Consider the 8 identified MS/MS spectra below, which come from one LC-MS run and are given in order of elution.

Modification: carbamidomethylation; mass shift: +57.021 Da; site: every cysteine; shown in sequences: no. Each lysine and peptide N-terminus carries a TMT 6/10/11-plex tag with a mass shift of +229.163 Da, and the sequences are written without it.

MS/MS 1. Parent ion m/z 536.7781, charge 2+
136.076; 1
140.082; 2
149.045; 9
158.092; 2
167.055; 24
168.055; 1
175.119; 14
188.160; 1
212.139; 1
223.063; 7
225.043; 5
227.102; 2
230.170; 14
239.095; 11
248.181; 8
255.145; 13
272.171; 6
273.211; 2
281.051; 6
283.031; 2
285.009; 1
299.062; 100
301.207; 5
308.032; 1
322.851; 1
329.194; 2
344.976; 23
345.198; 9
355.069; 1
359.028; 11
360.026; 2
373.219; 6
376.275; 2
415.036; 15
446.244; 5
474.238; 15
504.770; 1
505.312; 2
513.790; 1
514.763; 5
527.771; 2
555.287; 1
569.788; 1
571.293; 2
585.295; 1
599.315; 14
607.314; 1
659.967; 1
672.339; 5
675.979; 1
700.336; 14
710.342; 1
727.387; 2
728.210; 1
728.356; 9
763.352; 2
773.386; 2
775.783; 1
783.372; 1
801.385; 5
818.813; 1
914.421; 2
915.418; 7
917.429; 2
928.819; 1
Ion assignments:
y1-NH3	158.092
y1	175.119
intact tag	230.170
y2-NH3	255.145
y2	272.171
b1	345.198
y3	373.219
a2	446.244
b2	474.238
precursor-H2O 2+	527.771
b3	571.293
y5	599.315
a4	672.339
b4	700.336
y6-H2O	710.342
y6	728.356
a5	773.386
b5-H2O	783.372
b5	801.385
Peptide call: DEPETPR
Est. probability: 99%
Close rivals: n/a
Molecular formula: C42[13C]4H74N11[15N]O17
Theoretical neutral mass: 1071.5399 Da
Protein: Collagen alpha-1(VI) chain (COL6A1, P12109)
Protein positions: 21-27

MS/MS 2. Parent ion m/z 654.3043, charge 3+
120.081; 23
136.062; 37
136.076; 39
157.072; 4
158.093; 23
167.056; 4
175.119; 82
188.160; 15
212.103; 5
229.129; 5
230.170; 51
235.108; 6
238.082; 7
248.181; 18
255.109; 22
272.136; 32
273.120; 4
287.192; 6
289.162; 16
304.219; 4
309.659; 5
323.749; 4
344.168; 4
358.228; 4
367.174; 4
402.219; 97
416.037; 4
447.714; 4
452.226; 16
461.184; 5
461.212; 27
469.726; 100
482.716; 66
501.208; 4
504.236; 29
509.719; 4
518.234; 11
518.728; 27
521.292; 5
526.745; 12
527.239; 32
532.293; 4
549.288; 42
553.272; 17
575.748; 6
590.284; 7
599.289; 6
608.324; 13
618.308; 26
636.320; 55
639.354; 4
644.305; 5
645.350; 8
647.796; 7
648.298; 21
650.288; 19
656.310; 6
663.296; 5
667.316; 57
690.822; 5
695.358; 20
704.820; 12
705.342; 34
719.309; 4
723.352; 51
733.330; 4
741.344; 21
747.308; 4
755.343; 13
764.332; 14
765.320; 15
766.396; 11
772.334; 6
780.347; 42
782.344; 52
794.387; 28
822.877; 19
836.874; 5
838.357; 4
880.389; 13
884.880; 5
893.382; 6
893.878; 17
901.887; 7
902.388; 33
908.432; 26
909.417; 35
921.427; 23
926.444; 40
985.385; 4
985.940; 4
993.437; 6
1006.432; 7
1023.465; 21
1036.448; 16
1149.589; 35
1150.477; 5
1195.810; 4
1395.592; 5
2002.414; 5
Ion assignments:
Imm-F	120.081
Imm-Y	136.076
y1-NH3	158.093
y1	175.119
intact tag	230.170
internal FS	235.108
internal SAN-H2O	255.109
y2-NH3	272.136
internal SAN	273.120
b1	287.192
y2	289.162
b2	402.219
y3	452.226
y7-NH3 2+	461.212
y7 2+	469.726
internal NN[+0.9840]RD	501.208
y8-H2O 2+	518.234
y8-NH3 2+	518.728
a3	521.292
y8 2+	527.239
b3	549.288
y4	553.272
y9-NH3 2+	575.748
b9 2+	590.284
a4	608.324
b4-H2O	618.308
b4	636.320
b10 2+	647.796
precursor-H2O 3+	648.298
y5-NH3	650.288
y11 2+	663.296
y5	667.316
a5	695.358
b11 2+	704.820
b5-H2O	705.342
b5	723.352
b12 2+	755.343
y6-H2O	764.332
y6-NH3	765.320
a6	766.396
y13 2+	780.347
y6	782.344
b6	794.387
b13 2+	836.874
b7	908.432
y7-NH3	921.427
b8-NH3	1006.432
b8	1023.465
y8-NH3	1036.448
y12-NH3	1395.592
Peptide call: GDFSSANN[+0.9840]RDNTYNR
Est. probability: 99%
Close rivals: n/a
Molecular formula: C77[13C]4H122N25[15N]O31
Theoretical neutral mass: 1959.8874 Da
Protein: Fibrinogen alpha chain (FGA, P02671)
Protein positions: 115-129

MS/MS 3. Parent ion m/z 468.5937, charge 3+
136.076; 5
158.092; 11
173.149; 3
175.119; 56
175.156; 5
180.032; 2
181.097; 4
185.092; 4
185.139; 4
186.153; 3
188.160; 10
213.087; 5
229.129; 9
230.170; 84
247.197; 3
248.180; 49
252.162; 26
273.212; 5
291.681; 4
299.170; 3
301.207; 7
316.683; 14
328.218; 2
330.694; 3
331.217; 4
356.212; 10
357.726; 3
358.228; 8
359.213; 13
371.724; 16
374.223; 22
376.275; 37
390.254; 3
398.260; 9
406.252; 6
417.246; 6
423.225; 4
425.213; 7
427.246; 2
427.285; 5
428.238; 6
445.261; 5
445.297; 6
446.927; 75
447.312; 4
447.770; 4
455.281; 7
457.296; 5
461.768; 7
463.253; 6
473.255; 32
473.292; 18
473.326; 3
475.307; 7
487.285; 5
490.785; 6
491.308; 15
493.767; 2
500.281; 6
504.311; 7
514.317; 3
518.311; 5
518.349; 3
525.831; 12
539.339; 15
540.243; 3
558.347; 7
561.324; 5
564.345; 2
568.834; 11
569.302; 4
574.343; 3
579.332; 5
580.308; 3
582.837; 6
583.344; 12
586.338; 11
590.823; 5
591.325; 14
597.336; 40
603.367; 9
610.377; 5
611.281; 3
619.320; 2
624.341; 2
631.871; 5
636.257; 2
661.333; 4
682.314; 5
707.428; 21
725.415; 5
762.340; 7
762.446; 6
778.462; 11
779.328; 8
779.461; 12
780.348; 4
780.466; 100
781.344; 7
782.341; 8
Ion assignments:
y1-NH3	158.092
y1	175.119
intact tag	230.170
a1	331.217
b1	359.213
b4 2+	371.724
y3	417.246
a2	445.261
precursor-CH4SO 3+	446.927
b2	473.255
b6 2+	493.767
y4-CH4SO	500.281
a3	558.347
b3	586.338
y5-CH4SO	597.336
y5	661.333
b4-NH3	725.415
Peptide call: ENLRPM[+15.9949]IER via the M+1 peak
Est. probability: 90%
Close rivals: n/a
Molecular formula: C56[13C]4H104N17[15N]O18S
Theoretical neutral mass: 1401.7601 Da
Protein: Dedicator of cytokinesis protein 8 (DOCK8, Q8NF50)
Protein positions: 2055-2063

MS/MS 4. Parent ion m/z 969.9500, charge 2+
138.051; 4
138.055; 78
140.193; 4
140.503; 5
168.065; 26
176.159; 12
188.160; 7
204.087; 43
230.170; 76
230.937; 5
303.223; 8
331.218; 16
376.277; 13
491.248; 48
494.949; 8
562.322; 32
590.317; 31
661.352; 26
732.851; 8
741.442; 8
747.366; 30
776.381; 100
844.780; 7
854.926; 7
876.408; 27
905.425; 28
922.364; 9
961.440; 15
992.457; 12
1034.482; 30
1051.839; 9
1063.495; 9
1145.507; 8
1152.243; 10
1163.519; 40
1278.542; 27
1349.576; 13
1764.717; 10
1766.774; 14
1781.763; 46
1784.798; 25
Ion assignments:
intact tag	230.170
a1	303.223
b1	331.218
y1	376.277
b2	491.248
a3	562.322
b3	590.317
b4	661.352
y4	747.366
b5	776.381
y5	876.408
b6	905.425
precursor-NH3 2+	961.440
b7	992.457
y7	1034.482
b8	1063.495
y8-H2O	1145.507
y8	1163.519
y9	1278.542
y10	1349.576
Peptide call: TCVADESAENCD[-18.0106]K
Est. probability: 85%
Close rivals: n/a
Molecular formula: C72[13C]8H129N19[15N]2O30S2
Theoretical neutral mass: 1937.8865 Da
Protein: Albumin (ALB, P02768)
Protein positions: 76-88

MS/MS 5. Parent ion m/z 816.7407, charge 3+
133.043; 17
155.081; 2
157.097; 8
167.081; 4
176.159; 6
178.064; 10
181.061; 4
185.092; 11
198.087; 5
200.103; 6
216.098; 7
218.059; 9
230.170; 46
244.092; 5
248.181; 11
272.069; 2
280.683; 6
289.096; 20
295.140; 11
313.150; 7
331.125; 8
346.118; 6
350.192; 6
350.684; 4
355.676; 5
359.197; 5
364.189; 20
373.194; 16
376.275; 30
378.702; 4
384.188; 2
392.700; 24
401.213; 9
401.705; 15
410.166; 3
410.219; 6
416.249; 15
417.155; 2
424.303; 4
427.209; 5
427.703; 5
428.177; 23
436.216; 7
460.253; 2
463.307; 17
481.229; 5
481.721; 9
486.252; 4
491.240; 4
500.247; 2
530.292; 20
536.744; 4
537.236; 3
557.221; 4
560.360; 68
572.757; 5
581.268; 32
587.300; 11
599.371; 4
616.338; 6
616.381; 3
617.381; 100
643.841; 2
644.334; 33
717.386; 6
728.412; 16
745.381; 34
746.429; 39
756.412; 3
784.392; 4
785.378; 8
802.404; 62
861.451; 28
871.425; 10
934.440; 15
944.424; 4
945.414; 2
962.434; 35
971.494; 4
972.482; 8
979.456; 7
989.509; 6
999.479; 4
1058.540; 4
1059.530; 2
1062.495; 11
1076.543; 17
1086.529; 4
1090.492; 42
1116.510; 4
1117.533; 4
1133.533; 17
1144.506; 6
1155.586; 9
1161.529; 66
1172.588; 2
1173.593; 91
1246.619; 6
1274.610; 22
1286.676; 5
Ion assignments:
Imm-C(cam)	133.043
internal GP	155.081
internal PS-CO	157.097
internal PS-H2O	167.081
internal PS	185.092
internal NT-H2O	198.087
internal QA	200.103
internal NT	216.098
internal GC	218.059
intact tag	230.170
internal QD	244.092
y3 2+	280.683
internal CQ	289.096
internal PSQ-H2O	295.140
internal PSQ	313.150
internal SQD	331.125
internal GCQ	346.118
y1	376.275
b1	416.249
internal GCQA	417.155
internal PSQD	428.177
y2	463.307
y7-H2O 2+	486.252
b2	530.292
internal PSQDE	557.221
y3	560.360
y9 2+	587.300
y4-H2O	599.371
a3	616.338
y4	617.381
y10 2+	643.841
b3	644.334
a4	717.386
y5-H2O	728.412
b4	745.381
y5	746.429
b5-H2O	784.392
b5-NH3	785.378
b5	802.404
y6	861.451
a6	934.440
b6-H2O	944.424
b6-NH3	945.414
b6	962.434
y7-H2O	971.494
y7-NH3	972.482
y7	989.509
a7	1062.495
y8	1076.543
b7	1090.492
a8	1133.533
b8-NH3	1144.506
y9-H2O	1155.586
b8	1161.529
y9	1173.593
a9	1246.619
b9	1274.610
y10	1286.676
Peptide call: WNNTGCQALPSQDEGPSK via the M+1 peak
Est. probability: 99%
Close rivals: n/a
Molecular formula: C98[13C]8H165N27[15N]2O35S
Theoretical neutral mass: 2446.1953 Da
Protein: Polymeric immunoglobulin receptor (PIGR, P01833)
Protein positions: 498-515

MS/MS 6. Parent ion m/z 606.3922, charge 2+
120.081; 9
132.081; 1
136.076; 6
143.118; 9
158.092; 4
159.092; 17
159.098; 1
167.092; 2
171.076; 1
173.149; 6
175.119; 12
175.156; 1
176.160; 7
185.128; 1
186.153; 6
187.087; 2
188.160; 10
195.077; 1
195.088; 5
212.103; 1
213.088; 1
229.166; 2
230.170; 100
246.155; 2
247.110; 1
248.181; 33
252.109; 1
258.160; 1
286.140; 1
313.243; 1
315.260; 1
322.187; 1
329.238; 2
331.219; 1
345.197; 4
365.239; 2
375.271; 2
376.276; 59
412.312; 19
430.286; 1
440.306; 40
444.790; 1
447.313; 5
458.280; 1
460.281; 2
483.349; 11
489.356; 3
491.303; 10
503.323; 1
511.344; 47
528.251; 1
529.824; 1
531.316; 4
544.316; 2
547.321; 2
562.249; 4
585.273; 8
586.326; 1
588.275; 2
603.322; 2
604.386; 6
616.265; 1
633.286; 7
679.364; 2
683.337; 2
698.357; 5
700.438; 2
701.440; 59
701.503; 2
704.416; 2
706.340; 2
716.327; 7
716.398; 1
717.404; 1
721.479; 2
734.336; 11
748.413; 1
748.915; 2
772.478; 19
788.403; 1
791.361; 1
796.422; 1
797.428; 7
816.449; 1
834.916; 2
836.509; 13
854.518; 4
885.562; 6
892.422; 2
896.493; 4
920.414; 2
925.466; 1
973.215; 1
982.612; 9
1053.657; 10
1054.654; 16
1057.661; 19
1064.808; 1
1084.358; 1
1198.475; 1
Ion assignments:
internal LA	185.128
intact tag	230.170
y1	376.276
a2	412.312
b2	440.306
a3	483.349
y2	491.303
b3	511.344
y3	604.386
y4	701.440
b5	721.479
y5	772.478
b6	836.509
y6	885.562
Peptide call: PLAPLDK
Est. probability: 99%
Close rivals: n/a
Molecular formula: C51[13C]8H100N10[15N]2O14
Theoretical neutral mass: 1210.7691 Da
Protein: Alcohol dehydrogenase class-3 (ADH5, P11766)
Protein positions: 162-168

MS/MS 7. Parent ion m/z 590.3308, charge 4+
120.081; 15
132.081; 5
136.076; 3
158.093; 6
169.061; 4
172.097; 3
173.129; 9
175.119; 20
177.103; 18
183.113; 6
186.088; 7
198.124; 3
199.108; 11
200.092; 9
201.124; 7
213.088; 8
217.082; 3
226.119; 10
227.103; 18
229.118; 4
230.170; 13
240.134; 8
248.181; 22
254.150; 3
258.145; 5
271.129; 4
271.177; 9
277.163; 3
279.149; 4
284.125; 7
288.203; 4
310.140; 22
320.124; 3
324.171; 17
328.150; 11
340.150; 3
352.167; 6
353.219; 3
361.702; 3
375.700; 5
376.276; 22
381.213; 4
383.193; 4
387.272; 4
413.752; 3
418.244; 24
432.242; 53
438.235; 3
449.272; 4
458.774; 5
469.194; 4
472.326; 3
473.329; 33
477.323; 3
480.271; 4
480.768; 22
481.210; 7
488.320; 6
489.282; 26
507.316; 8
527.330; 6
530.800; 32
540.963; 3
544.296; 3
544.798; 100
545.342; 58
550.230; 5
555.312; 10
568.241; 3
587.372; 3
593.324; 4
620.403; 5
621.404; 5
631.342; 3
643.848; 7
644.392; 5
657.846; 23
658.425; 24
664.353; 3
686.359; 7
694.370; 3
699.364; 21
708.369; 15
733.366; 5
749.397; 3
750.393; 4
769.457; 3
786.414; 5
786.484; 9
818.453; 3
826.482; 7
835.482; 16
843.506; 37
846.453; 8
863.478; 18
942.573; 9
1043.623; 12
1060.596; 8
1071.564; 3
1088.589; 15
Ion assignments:
Imm-F	120.081
y1-NH3	158.093
internal TV-CO	173.129
y1	175.119
internal TV-H2O	183.113
internal GQ	186.088
internal PQ-CO	198.124
internal PE-CO	199.108
internal TV	201.124
internal PQ	226.119
internal PE	227.103
intact tag	230.170
internal TVG-H2O	240.134
internal TVG	258.145
y2-NH3	271.177
y2	288.203
internal PET-H2O	310.140
internal PET	328.150
b4 2+	375.700
y3	387.272
b5 2+	432.242
b6 2+	480.768
y4	488.320
y5-H2O	527.330
b7 2+	544.798
y5	545.342
b8 2+	593.324
b9 2+	657.846
y6	658.425
b10-H2O 2+	699.364
b10 2+	708.369
b4-NH3	733.366
b11-NH3 2+	749.397
b4	750.393
y7-NH3	769.457
b12 2+	786.414
y7	786.484
y8-NH3	826.482
a5	835.482
y8	843.506
b5-NH3	846.453
b5	863.478
y9	942.573
y10	1043.623
a7	1060.596
b7-NH3	1071.564
b7	1088.589
Peptide call: RFCGLPQPETVGQLGTVLR via the M+1 peak
Est. probability: 99%
Close rivals: n/a
Molecular formula: C101[13C]4H174N29[15N]O29S
Theoretical neutral mass: 2356.2888 Da
Protein: Myeloperoxidase (MPO, P05164)
Protein positions: 604-622

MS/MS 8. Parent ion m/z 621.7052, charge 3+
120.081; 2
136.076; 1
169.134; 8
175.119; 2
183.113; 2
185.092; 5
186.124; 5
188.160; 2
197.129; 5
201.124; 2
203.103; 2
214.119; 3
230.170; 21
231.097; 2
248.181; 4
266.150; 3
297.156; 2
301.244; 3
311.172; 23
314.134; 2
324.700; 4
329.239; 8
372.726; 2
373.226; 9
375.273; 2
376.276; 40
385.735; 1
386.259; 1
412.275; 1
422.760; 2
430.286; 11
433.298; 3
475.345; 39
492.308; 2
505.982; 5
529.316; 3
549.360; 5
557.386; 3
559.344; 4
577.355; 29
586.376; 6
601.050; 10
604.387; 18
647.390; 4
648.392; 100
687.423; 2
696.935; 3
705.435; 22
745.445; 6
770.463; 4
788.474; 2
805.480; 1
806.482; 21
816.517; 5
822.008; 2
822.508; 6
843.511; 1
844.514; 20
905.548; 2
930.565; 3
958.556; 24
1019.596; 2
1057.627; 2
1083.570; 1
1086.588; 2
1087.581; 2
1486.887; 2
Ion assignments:
Imm-F	120.081
internal PV-CO	169.134
internal VT-H2O	183.113
internal TT-H2O	185.092
internal VN-CO	186.124
internal PV	197.129
internal VT	201.124
internal TT	203.103
internal VN	214.119
intact tag	230.170
internal TE	231.097
a1	301.244
internal PVN	311.172
b1	329.239
y1	376.276
b2-H2O	412.275
b2	430.286
y2	475.345
a3	549.360
b3-H2O	559.344
b3	577.355
y3-H2O	586.376
y3	604.387
b4	648.392
y4-H2O	687.423
y4	705.435
b5	745.445
y5-H2O	788.474
y5	806.482
a6	816.517
b6	844.514
y6	905.548
a7	930.565
b7	958.556
y7	1019.596
b8	1057.627
Peptide call: VTFAPVNVTTEVK
Est. probability: 99%
Close rivals: n/a
Molecular formula: C80[13C]8H145N17[15N]2O24
Theoretical neutral mass: 1862.0919 Da

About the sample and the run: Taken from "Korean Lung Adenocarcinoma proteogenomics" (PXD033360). The specimen is from Homo sapiens. Cryo-pulverized tissue lysed in 8 M urea, reduced, alkylated, LysC/trypsin digested, TMT 10-plex labelled, high-pH reversed-phase fractionated (24 fractions), nanoLC C18 50 cm, 180 min gradient, Q Exactive DDA HCD. Sample conditions: material: lung tissue; clinical group: never-smoker lung adenocarcinoma without EGFR or ALK alteration; extract: tryptic peptides, high-pH reversed-phase fraction, global proteome; fraction: 10. Proteins were digested with trypsin. Setup: Q Exactive, HCD.